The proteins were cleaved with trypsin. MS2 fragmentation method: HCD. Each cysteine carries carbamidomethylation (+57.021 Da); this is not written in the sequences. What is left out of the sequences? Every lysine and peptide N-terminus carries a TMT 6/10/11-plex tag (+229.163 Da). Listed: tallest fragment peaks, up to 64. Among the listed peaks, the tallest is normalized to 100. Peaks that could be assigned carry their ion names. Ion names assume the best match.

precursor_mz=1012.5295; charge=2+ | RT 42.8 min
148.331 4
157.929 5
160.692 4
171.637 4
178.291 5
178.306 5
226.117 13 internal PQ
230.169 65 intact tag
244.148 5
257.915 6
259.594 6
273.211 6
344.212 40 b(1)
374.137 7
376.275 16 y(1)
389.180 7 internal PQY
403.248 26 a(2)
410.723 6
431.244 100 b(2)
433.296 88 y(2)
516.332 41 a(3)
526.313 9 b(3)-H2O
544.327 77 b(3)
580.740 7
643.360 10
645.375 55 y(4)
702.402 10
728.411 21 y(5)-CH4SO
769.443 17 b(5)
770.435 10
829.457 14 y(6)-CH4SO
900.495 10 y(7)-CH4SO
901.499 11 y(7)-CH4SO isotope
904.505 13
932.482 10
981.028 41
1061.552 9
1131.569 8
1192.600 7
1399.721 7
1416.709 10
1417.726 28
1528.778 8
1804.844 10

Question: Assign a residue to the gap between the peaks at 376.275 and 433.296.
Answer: The interval measures 57.021 and matches glycine (G), residue mass 57.021.

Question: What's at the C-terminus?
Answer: Lysine, symbol K.

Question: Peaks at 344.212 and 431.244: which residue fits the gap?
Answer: A difference of 87.032 is observed; it matches serine (S), residue mass 87.032.

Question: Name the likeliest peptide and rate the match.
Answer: NSLPQYQATM(ox)PDGK
Estimated confidence: high, 99%

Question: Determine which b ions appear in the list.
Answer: b1, b2, b3 and b5.

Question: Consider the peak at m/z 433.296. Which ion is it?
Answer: mz=433.296; ion=y(2); description=the last 2 residues (GK), charge 1+

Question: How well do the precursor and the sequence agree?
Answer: The deviation from the calculated m/z of 1012.5298 is -0.3 ppm.